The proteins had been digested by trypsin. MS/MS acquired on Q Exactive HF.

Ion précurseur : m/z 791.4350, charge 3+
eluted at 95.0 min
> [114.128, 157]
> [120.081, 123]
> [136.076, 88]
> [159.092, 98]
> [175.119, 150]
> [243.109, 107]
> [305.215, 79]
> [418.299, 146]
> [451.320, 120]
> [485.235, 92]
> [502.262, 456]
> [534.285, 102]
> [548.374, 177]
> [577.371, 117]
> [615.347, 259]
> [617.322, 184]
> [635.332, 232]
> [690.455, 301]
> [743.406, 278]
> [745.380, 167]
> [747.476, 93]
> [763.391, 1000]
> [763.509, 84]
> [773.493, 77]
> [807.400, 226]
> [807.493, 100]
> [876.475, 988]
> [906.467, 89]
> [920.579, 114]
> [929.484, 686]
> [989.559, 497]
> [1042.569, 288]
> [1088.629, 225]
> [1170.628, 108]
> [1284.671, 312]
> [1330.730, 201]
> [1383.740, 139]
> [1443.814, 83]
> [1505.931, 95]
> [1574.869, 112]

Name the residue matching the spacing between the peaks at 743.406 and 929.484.
Spacing 186.078 -> tryptophan (W), residue mass 186.079.

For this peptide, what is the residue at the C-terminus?
Residue: arginine (R).

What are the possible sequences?
1. [+304.2071]-DNTQLLVNQLWQLPTER (prob. 0.99)

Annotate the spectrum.
763.39 -> b4 | 876.48 -> b5 | 929.48 -> y7 | 989.56 -> b6 | 502.26 -> y4 | 1284.67 -> y10 | 1042.57 -> y8 | 743.41 -> y6 | 615.35 -> y5 | 635.33 -> b3 | 1088.63 -> b7 | 1330.73 -> b9 | 617.32 -> b3-H2O | 745.38 -> b4-H2O | 175.12 -> y1 | 1383.74 -> y11 | 1170.63 -> y9 | 243.11 -> int(NQ) | 534.29 -> b2 | 159.09 -> immonium W | 485.24 -> y4-NH3 | 1443.81 -> b10 | 305.22 -> whole tag